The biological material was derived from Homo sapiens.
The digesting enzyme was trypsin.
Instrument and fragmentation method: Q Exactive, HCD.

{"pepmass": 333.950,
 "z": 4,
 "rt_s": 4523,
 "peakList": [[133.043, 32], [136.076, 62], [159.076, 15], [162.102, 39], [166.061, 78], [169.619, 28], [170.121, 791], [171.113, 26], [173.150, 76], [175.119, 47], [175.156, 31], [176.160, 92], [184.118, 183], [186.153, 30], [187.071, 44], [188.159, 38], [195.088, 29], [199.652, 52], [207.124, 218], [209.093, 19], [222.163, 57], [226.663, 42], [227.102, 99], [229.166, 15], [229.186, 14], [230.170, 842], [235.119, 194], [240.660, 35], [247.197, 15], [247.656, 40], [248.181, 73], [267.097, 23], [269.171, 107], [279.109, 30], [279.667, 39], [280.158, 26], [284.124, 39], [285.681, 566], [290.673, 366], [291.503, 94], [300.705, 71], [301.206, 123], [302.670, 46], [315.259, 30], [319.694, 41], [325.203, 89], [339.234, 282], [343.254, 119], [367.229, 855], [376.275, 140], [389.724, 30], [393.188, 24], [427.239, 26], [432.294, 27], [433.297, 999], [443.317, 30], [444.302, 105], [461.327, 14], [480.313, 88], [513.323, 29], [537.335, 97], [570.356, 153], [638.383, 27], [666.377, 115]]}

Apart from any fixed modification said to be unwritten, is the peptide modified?
Yes: a TMT 6/10/11-plex tag on the N-terminus and a TMT 6/10/11-plex tag on K8.

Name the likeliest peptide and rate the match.
[TMT6plex]-HLGEPHGK[TMT6plex], probability 0.99

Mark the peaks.
m/z 433.297: y2
m/z 367.229: b1
m/z 230.170: intact tag
m/z 285.681: y3^2+
m/z 339.234: a1
m/z 207.124: int PH-28
m/z 235.119: int PH
m/z 184.118: b1^2+
m/z 570.356: y3
m/z 376.275: y1
m/z 666.377: b4
m/z 269.171: b3^2+
m/z 227.102: int EP
m/z 537.335: b3
m/z 480.313: b2
m/z 187.071: int GE
m/z 284.124: int GEP
m/z 240.660: b2^2+
m/z 389.724: y5-18^2+
m/z 195.088: int HG
m/z 638.383: a4
m/z 427.239: y6^2+
m/z 171.113: int LG
m/z 209.093: int EP-18
m/z 159.076: int GE-28